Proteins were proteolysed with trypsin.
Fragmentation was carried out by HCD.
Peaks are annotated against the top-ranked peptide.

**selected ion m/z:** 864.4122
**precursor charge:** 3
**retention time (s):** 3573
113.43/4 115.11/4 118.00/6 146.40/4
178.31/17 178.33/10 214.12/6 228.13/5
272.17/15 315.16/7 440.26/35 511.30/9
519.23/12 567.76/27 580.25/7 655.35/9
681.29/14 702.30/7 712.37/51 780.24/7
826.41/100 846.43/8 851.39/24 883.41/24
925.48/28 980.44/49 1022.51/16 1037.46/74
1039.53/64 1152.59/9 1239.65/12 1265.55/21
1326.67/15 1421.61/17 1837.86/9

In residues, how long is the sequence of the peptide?
26 residues in total.

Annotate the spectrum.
{"y2 +PR": 272.17, "y4 +PA": 440.26, "y5 +A": 511.30, "y7 +GS": 655.35, "y8 +G": 712.37, "y9 +N": 826.41, "y10 +V": 925.48, "y11 +N": 1039.53, "y12 +L": 1152.59, "y13 +S": 1239.65, "y14 +S": 1326.67, "b5": 580.25, "b6 +T": 681.29, "b8 +GL": 851.39, "b9 +E": 980.44, "b10 +G": 1037.46, "b10^2+": 519.23, "b11^2+ +P": 567.76, "b12 +M": 1265.55, "b17^2+": 883.41, "y11-17": 1022.51, "b14-18": 1421.61, "int(NV)": 214.12, "int(LN)": 228.13, "int(SLN)": 315.16}

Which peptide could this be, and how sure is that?
[+42.0106]-TQNGHTGLEGPMSSLNVNGGSAPAPR
Confidence in the match: 0.99
Runners-up: nothing close